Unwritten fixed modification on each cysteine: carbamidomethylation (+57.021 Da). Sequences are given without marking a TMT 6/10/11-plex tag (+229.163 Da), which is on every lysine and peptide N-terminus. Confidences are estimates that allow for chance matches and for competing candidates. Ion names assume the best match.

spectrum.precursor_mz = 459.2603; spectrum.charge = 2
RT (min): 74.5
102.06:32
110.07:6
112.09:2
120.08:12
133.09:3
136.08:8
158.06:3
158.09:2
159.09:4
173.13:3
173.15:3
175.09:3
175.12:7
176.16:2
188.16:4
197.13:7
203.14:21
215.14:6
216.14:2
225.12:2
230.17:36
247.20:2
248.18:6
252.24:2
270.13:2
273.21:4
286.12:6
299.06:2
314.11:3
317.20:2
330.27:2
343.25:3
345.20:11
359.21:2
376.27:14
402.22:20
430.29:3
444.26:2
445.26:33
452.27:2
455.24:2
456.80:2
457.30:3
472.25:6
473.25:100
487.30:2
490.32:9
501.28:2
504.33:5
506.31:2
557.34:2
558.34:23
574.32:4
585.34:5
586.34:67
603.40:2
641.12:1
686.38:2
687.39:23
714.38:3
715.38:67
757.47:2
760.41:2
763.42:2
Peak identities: y2 (203.14), b1 (345.20), b2 (402.22), b3 (473.25), b4 (586.34), b5 (715.38), b3-H2O (455.24), a1 (317.20), a4 (558.34), a5 (687.39), immonium E (102.06), intact tag (230.17)
Top hit: DGALELA (high)
Modified residues: only the fixed ones | Formula: C37[13C]4H69N8[15N]O14 | Calculated mass: 916.5069 Da | Precursor error: -0.9 ppm | Matched intensity: 65% | Bond coverage: 5 of 6 | Peptide ends: one end was not made by the enzyme | Residues the ladder does not order: L6-A7

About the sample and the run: organism=Bos taurus. The sample: strain: Holstein; material: blood plasma. Protease used: trypsin. Note that the instrument was Q Exactive Plus.